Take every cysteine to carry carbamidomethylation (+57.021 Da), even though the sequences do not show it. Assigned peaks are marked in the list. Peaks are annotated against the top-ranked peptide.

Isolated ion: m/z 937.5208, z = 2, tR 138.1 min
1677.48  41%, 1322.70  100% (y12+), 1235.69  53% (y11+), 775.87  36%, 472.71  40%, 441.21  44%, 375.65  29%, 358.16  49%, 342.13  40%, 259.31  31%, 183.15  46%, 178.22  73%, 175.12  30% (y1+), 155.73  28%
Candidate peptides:
#1 ILDPISSGFLLQSQLSR (0.60)

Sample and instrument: Taxonomy: Homo sapiens. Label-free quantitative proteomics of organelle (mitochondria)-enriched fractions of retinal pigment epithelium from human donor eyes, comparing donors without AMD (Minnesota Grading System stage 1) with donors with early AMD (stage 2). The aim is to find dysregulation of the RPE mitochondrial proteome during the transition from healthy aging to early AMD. Cleavage enzyme: trypsin. Instrument = Orbitrap Fusion Lumos.